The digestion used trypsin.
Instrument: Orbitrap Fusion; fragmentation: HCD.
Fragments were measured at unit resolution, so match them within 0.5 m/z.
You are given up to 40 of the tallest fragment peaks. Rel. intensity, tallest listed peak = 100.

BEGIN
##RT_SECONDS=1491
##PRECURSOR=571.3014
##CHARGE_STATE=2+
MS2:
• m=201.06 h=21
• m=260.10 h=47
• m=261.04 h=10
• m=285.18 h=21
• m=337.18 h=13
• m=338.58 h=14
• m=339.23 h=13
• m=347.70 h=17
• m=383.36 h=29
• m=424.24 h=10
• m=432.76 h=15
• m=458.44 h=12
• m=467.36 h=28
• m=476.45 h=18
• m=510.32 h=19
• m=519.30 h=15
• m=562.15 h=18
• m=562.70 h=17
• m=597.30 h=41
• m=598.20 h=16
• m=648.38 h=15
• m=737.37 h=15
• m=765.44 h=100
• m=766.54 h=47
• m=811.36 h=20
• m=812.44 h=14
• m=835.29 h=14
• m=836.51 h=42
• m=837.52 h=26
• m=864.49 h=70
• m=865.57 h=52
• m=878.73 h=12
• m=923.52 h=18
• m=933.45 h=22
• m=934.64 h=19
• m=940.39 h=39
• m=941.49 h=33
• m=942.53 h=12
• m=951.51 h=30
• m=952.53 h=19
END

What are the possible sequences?
1) RQPQSPAVSAT [very high]

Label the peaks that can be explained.
260.10 y3-18
285.18 b2
347.70 b6^2
383.36 b7^2
432.76 b8^2
476.45 b9^2
510.32 b4
597.30 b5
598.20 b5 iso1
737.37 a7
765.44 b7
766.54 b7 iso1
864.49 b8
923.52 a9
933.45 b9-18
951.51 b9
952.53 b9 iso1